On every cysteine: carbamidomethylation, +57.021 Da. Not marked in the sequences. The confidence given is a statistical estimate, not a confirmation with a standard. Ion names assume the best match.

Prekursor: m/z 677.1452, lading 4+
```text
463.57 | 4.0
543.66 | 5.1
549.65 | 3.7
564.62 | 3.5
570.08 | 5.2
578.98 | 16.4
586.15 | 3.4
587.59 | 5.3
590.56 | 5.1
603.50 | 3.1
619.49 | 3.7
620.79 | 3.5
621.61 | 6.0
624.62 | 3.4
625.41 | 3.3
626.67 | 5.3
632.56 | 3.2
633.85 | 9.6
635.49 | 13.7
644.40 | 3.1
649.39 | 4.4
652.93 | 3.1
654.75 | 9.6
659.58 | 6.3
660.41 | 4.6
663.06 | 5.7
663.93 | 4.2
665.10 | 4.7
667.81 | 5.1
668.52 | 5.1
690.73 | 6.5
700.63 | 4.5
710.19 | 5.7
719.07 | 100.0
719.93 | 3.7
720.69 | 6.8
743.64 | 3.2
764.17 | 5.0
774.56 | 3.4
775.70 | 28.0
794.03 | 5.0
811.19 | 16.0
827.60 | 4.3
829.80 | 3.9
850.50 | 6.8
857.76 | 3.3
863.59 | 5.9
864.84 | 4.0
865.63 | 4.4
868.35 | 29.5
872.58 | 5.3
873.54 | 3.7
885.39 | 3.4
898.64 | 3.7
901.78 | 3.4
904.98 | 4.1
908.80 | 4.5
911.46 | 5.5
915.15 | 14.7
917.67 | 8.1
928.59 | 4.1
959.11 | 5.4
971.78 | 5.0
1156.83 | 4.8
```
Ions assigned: y6 at 700.63, y12++ at 633.85, y14++ at 719.07, y15++ at 775.70, y16++ at 811.19, y17++ at 868.35, b11 at 1156.83, b11++ at 578.98, b12++ at 635.49, y18++ or b18++ at 917.67
Rank 1: TKLVETSLVNAIGISVAHTALNLNVK
Posterior probability: 0.90
PTMs: none
Protein match: Pyruvate kinase (pyk, Q99TG5)
Residues: 348-373
Species: Staphylococcus aureus
Measured neutral mass: 2704.552 Da
Order taken from the database: T1-V9, G13-I14, S15-A20, L21-K26

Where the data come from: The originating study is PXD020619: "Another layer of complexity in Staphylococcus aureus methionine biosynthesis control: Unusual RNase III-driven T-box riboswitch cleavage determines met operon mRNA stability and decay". The analysed material came from Staphylococcus aureus subsp. aureus str. Newman. Proteins were subjected to digestion with trypsin. MS2 fragmentation method: CID. Expect fragment mass errors of up to 0.5 m/z.